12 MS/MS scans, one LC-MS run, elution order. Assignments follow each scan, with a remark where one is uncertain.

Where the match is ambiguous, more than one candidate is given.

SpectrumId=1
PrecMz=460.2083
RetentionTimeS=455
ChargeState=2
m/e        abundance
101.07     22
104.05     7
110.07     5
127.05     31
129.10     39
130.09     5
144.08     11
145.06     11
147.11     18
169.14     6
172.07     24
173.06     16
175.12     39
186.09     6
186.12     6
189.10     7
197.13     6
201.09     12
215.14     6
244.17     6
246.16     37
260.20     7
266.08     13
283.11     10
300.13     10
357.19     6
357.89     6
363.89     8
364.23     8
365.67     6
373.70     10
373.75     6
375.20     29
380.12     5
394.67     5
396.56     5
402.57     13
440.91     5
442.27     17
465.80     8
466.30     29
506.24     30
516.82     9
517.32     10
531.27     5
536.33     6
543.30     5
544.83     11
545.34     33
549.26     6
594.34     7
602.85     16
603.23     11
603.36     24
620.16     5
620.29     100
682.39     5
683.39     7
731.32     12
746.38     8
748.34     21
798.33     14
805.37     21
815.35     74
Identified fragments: y1 +R at 175.12; y2 +A at 246.16; y3 +E at 375.20; y4 +M at 506.24; y5 +N at 620.29; y6 +Q at 748.34; y7 +G at 805.37; b2 +NG at 172.07; b3 +Q at 300.13; y3-H2O at 357.19; y6-NH3 at 731.32; y6-H2O 2+ at 365.67; y7-NH3 2+ at 394.67; b3-NH3 at 283.11; a2 at 144.08; immonium Q at 101.07; immonium M at 104.05
Assignment: NGQNMEAR
How sure: 99%
Alternatives: nothing close

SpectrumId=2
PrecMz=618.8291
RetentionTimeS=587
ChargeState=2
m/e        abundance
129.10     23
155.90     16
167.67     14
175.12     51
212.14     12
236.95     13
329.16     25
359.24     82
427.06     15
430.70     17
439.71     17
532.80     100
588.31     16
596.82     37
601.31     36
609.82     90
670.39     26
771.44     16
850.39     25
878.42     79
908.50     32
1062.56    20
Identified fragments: y1 +R at 175.12; y3 +IA at 359.24; y6 +PVD at 670.39; y7 +T at 771.44; y8 +H at 908.50; y9 2+ +R at 532.80; b3 +GDR at 329.16; b8 at 878.42; b8 2+ at 439.71; prec-H2O 2+ at 609.82
Assignment: GDRHTPVDIAR
How sure: 99%
Alternatives: nothing close

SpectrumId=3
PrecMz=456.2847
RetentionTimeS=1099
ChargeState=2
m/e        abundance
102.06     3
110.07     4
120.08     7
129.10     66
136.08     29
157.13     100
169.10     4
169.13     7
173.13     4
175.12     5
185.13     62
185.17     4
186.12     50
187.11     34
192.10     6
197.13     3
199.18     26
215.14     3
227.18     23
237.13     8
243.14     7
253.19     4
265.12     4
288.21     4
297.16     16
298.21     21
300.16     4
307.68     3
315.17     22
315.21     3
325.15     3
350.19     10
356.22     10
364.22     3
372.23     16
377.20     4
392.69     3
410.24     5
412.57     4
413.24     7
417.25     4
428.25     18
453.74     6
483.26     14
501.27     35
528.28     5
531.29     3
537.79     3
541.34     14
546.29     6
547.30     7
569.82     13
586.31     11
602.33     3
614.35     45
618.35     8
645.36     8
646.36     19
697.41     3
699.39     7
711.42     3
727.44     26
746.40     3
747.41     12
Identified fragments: y2 +PA at 187.11; y3 +K at 315.21; y4 +G at 372.23; y5 +E at 501.27; y6 +L at 614.35; y6 2+ at 307.68; y7 +I at 727.44; y7 2+ at 364.22; b2 +AI at 185.13; b3 +I at 298.21; y2-H2O at 169.10; y5-H2O at 483.26; a2 at 157.13; internal-GK at 186.12; internal-II-CO at 199.18; internal-LE-CO at 215.14; internal-II at 227.18; internal-LE at 243.14; internal-EGK-H2O at 297.16; internal-LEG at 300.16; internal-EGK at 315.17; internal-ILE at 356.22; internal-ILEG at 413.24; internal-LEGK at 428.25; immonium E at 102.06
Assignment: AIILEGKPA
How sure: 99%
Alternatives: nothing close

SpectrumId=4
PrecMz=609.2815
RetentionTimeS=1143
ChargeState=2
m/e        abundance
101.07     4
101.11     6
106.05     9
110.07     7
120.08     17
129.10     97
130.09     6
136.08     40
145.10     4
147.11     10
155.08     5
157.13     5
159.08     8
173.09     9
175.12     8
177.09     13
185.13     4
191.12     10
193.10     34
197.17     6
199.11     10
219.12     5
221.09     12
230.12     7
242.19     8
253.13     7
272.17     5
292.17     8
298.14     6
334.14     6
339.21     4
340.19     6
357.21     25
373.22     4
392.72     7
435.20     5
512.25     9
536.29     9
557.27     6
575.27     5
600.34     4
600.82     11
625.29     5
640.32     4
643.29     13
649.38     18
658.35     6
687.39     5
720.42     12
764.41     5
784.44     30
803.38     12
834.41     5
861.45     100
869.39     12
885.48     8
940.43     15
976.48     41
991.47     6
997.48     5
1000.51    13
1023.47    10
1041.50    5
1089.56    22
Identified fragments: y1 +S at 106.05; y2 +A at 177.09; y6 at 575.27; y8 +KM at 834.41; y9 +Y at 997.48; b2 +GY at 221.09; b4 +YK at 512.25; b5 +M at 643.29; b7 +PE at 869.39; b7 2+ at 435.20; b8 +A at 940.43; y2-H2O at 159.08; b5-H2O at 625.29; b9-H2O at 1023.47; a2 at 193.10; internal-PEA at 298.14; immonium K at 101.11; immonium Y at 136.08
Assignment: GYYKMPEATAS
How sure: 99%
Alternatives: nothing close

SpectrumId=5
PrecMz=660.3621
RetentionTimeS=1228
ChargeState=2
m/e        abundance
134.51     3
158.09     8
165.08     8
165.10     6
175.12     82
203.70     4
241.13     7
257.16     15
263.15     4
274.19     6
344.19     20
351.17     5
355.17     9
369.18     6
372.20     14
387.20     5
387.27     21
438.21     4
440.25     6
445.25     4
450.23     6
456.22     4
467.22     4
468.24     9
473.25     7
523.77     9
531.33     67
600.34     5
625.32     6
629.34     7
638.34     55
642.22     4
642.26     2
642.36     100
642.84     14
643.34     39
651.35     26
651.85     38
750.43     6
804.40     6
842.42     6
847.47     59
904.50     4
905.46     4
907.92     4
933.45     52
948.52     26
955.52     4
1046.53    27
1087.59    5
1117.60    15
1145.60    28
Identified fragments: y1 +R at 175.12; y2 +V at 274.19; y3 +L at 387.27; y6 +SFE at 750.43; y7 +P at 847.47; y8 +T at 948.52; b4 at 372.20; b5 +T at 473.25; b8 +PSF at 804.40; b9 +E at 933.45; b9 2+ at 467.22; b10 +L at 1046.53; b10 2+ at 523.77; b11 +V at 1145.60; y1-NH3 at 158.09; y2-NH3 at 257.16; y9-NH3 at 1087.59; b4-NH3 at 355.17; b5-NH3 at 456.22; a5 at 445.25; a11 at 1117.60; prec-H2O 2+ at 651.35; prec-NH3 2+ at 651.85
Assignment: GGTRTPSFELVR
How sure: 99%
Alternatives: nothing close

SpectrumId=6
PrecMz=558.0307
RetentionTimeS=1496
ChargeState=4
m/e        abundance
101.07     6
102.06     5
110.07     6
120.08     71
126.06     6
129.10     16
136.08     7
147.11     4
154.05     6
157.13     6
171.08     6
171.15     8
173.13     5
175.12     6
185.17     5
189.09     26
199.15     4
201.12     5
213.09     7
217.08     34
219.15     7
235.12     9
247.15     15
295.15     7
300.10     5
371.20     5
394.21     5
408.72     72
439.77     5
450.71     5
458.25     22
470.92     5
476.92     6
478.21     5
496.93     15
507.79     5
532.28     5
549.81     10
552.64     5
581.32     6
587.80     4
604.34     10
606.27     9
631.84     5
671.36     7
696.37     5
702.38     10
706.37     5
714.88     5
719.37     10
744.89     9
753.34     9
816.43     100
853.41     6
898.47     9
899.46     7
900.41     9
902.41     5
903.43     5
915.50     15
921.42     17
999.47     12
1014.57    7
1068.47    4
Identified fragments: y1 +R at 175.12; y5 at 604.34; y6 +D at 719.37; y7 +P at 816.43; y7 2+ at 408.72; y8 +V at 915.50; y8 2+ at 458.25; y9 +V at 1014.57; y9 2+ at 507.79; y10 2+ +F at 581.32; b2 +SE at 217.08; b9 at 921.42; b10 +F at 1068.47; y8-NH3 at 898.47; a2 at 189.09; internal-VV-CO at 171.15; internal-VV at 199.15; internal-PD at 213.09; internal-FV-CO at 219.15; internal-PH at 235.12; internal-FV at 247.15; internal-FF at 295.15; internal-FFV at 394.21; internal-PHAGD at 478.21; internal-PHAGDQ at 606.27; immonium Q at 101.07; immonium E at 102.06; immonium H at 110.07; immonium F at 120.08
Assignment: SEVPHAGDQFFVVPDEKTAR
How sure: 90%
Alternatives: nothing close

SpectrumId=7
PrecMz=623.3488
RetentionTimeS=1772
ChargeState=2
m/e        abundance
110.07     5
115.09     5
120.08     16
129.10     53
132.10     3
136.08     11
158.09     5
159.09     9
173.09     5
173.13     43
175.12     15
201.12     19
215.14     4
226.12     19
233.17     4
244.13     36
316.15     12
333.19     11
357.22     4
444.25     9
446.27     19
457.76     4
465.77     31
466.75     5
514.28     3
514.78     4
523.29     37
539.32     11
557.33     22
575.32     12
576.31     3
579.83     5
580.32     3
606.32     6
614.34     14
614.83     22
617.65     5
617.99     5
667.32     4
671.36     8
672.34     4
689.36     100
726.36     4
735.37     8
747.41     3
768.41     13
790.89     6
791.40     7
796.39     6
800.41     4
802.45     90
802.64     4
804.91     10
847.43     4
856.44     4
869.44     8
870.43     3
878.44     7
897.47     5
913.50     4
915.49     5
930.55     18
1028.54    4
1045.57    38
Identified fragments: y1 +R at 175.12; y3 +SA at 333.19; y4 +I at 446.27; y5 +E at 575.32; y6 +N at 689.36; y7 +I at 802.45; y8 +K at 930.55; y8 2+ at 465.77; y9 +D at 1045.57; y9 2+ at 523.29; y10 2+ +L at 579.83; b2 +SL at 201.12; b3 +D at 316.15; b4 +K at 444.25; b5 +I at 557.33; b8 +NEI at 913.50; y1-NH3 at 158.09; y6-NH3 at 672.34; y9-NH3 at 1028.54; y9-H2O 2+ at 514.28; y9-NH3 2+ at 514.78; b5-H2O at 539.32; a2 at 173.13; prec-H2O 2+ at 614.34; prec-NH3 2+ at 614.83; internal-DK at 244.13; internal-LDK at 357.22
Assignment: SLDKINEISAR
How sure: 99%
Alternatives: nothing close

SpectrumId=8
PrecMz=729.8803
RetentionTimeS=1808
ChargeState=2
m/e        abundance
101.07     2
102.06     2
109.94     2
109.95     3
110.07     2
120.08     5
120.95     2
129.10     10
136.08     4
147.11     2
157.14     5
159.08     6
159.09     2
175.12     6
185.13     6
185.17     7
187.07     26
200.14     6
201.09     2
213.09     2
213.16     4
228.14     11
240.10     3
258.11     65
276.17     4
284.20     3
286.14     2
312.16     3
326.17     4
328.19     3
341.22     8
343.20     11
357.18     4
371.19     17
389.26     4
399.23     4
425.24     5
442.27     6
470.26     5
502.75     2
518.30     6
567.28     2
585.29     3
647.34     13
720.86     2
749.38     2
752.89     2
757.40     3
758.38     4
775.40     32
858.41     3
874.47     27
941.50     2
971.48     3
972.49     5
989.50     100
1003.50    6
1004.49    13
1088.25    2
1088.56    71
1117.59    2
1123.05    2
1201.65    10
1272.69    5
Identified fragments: y1 +R at 175.12; y2 +T at 276.17; y3 +L at 389.26; y4 +E at 518.30; y5 +E at 647.34; y6 +Q at 775.40; y7 +V at 874.47; y8 +D at 989.50; y9 +V at 1088.56; y10 +L at 1201.65; y11 +A at 1272.69; b2 +GE at 187.07; b3 +A at 258.11; b4 +L at 371.19; b5 +V at 470.26; b6 +D at 585.29; y6-H2O at 757.40; y6-NH3 at 758.38; y8-H2O at 971.48; b3-H2O at 240.10; b6-H2O at 567.28; a2 at 159.08; a4 at 343.20; a5 at 442.27; internal-AL-CO at 157.14; internal-AL at 185.13; internal-LV-CO at 185.17; internal-VQ-CO at 200.14; internal-EA at 201.09; internal-LV at 213.16; internal-VQ at 228.14; internal-ALV at 284.20; internal-LVD at 328.19; internal-VQE at 357.18; internal-ALVD at 399.23; immonium Q at 101.07; immonium E at 102.06
Assignment: GEALVDVQEELTR
How sure: 99%
Alternatives: nothing close

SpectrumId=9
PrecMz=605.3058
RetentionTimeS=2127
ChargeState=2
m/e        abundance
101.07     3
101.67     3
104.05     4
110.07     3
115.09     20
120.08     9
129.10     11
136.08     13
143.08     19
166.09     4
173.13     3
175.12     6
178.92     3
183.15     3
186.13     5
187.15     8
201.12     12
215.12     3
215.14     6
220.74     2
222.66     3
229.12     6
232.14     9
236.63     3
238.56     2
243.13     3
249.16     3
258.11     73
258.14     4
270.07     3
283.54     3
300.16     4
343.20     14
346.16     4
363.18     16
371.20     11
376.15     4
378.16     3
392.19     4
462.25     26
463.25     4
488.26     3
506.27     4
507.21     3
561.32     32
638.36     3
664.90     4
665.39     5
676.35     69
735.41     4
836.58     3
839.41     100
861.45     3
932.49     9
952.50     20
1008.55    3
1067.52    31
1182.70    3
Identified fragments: y1 +R at 175.12; y2 +G at 232.14; y3 +M at 363.18; y4 +V at 462.25; y5 +V at 561.32; y6 +D at 676.35; y7 +Y at 839.41; y8 +L at 952.50; y9 +D at 1067.52; b2 +AA at 143.08; b3 +D at 258.11; b4 +L at 371.20; y2-NH3 at 215.12; y3-NH3 at 346.16; a2 at 115.09; a4 at 343.20; internal-DL-CO at 201.12; internal-DL at 229.12; internal-ADL at 300.16; internal-DLY at 392.19; immonium M at 104.05; immonium Y at 136.08
Assignment: AADLYDVVMGR
How sure: 99%
Alternatives: nothing close

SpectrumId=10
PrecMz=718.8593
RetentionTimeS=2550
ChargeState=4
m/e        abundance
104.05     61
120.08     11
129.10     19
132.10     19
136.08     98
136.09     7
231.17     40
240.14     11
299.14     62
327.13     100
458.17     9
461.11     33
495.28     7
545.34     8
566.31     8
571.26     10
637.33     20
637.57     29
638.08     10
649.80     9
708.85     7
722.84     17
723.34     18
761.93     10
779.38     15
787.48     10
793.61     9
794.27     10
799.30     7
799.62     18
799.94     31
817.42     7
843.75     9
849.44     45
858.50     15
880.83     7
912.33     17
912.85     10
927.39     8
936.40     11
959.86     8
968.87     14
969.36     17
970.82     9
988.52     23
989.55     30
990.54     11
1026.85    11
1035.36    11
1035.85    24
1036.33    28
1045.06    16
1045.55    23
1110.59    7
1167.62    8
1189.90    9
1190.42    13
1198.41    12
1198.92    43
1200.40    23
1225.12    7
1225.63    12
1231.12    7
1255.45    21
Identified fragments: nothing assigned
Assignment: unknown

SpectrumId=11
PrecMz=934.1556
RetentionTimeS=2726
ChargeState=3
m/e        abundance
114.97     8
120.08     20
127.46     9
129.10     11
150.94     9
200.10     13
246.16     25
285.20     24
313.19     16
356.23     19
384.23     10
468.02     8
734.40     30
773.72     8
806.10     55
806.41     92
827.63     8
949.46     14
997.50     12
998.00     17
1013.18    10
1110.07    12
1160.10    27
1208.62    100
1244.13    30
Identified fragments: y2 +AR at 246.16; y12 2+ at 734.40; y17 2+ at 997.50; y20 2+ +PLD at 1160.10; y21 2+ +P at 1208.62; y22 2+ +A at 1244.13; b3 +AAG at 200.10; b4 +I at 313.19; b5 +A at 384.23; a4 at 285.20; a5 at 356.23; immonium F at 120.08; y17 2+ isotope at 998.00
Assignment: AAGIAPPLDTVNPDFRDISFLVEDAR isolated at M+1
How sure: 90%
Alternatives: nothing close

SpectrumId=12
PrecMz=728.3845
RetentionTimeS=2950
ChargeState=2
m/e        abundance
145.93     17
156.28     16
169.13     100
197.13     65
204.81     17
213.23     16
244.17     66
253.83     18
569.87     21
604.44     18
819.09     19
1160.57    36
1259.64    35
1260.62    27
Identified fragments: y2 +PK at 244.17; y11 at 1160.57; y12 +V at 1259.64; b2 +PV at 197.13; a2 at 169.13
Assignment: PVVSEANMGVLDPK
How sure: 60%
Alternatives: nothing close

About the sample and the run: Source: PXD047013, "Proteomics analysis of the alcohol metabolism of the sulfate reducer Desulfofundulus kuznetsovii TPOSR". This sample is of Desulfofundulus sp. TPOSR origin. Conditions of this sample: strain: TPOSR (DSM 110707); genome: GCF_011393055.1; material: cells; treatment: methanol (20 mM) as electron donor; time: mid-exponential phase. The protease here was trypsin. The instrument in this experiment was Orbitrap Exploris 480; ions were fragmented by HCD.